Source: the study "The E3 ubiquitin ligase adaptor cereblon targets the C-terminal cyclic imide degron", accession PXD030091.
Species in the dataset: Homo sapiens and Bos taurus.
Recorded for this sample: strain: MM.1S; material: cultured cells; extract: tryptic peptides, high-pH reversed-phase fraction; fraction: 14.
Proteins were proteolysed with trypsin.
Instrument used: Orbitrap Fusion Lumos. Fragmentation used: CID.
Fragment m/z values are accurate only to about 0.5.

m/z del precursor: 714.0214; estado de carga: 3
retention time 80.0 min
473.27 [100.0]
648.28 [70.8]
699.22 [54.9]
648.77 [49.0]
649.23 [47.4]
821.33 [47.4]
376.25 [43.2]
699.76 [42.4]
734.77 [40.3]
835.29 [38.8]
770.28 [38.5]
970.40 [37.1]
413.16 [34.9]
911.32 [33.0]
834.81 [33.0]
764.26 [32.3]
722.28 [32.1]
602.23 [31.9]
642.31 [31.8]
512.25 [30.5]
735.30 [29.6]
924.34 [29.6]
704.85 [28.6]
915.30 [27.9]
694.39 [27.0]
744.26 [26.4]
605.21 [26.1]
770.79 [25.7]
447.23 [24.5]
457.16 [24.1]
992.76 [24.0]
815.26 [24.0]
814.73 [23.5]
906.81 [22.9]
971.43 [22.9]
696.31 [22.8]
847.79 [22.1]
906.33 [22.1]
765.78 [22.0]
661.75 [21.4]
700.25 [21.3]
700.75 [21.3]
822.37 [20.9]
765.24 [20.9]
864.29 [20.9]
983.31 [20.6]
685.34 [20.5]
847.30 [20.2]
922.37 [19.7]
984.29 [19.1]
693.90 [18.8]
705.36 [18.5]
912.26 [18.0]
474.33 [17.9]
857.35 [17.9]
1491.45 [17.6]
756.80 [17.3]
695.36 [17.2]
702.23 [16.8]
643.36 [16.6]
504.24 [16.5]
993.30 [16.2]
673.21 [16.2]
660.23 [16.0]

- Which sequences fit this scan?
  (+229.16)-IYSEVTC(+57.02)FFDHVTHR, 0.99

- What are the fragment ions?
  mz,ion
413.16,y3
447.23,y7-18^2
512.25,y4
649.23,y5
660.23,y10^2
722.28,b4
764.26,y6
815.26,b11^2
821.33,b5
822.37,b5 isotope
864.29,b12^2
911.32,y7
912.26,y7 isotope
915.30,b13^2
922.37,b6
983.31,b14^2
1491.45,b10

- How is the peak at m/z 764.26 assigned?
  m/z 764.26 = y6; the last 6 residues (DHVTHR), charge 1+.